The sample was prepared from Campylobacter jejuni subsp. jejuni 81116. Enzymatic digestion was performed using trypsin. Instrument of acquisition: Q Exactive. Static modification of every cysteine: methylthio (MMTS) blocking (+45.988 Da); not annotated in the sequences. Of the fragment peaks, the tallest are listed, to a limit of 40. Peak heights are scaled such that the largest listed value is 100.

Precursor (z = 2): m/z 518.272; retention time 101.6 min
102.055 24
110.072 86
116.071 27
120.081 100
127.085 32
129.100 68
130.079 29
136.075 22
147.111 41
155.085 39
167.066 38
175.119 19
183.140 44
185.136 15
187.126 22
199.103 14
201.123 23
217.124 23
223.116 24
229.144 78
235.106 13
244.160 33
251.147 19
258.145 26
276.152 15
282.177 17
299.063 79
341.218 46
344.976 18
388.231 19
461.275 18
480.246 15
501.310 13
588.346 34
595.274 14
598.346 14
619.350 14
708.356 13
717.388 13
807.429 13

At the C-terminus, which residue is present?
K (lysine).

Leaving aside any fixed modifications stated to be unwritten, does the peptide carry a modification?
No, none to report.

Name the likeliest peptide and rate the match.
LDVLDGFEK
Assignment confidence: near certain, 99%

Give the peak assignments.
147.111 y1; 276.152 y2; 480.246 y4; 595.274 y5; 708.356 y6; 807.429 y7; 258.145 y2-18; 201.123 a2; 102.055 E immonium; 120.081 F immonium

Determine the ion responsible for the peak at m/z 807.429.
Assignment for m/z 807.429: y7, i.e. the last 7 residues (VLDGFEK), charge 1+.

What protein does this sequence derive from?
Adenylosuccinate synthetase (purA, A8FNG4), residues 328 to 336.